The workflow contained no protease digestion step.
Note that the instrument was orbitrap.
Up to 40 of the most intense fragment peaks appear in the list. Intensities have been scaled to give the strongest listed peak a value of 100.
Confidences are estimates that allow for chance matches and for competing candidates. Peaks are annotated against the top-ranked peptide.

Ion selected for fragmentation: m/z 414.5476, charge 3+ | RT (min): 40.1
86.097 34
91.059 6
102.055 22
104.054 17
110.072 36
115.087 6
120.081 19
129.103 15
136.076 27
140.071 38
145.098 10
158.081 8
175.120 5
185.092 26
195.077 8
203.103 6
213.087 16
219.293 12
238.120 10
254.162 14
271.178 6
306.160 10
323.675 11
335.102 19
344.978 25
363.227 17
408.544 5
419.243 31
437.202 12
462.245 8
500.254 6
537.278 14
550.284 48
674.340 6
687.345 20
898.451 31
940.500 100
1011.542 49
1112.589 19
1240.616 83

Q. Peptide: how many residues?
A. Length: 10 residues.

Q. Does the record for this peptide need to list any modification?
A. Modifications to report: none.

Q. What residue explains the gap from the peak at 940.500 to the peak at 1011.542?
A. A gap of 71.042 fits alanine (A), residue mass 71.037.

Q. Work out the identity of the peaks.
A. 419.243 is y3, 550.284 is y4, 687.345 is y5, 940.500 is y7, 1011.542 is y8, 1112.589 is y9, 271.178 is y2-NH3, 462.245 is y7-NH3++, 213.087 is b2-H2O, 537.278 is b5-H2O, 674.340 is b6-H2O, 102.055 is a1, 203.103 is a2, 408.544 is prec-H2O+++, 254.162 is internal-PR, 86.097 is Imm-L/I, 104.054 is Imm-M, 110.072 is Imm-H

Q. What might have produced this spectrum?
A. ETAPRHMMRL - 0.99

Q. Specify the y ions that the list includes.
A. y3, y4, y5, y7, y8 and y9.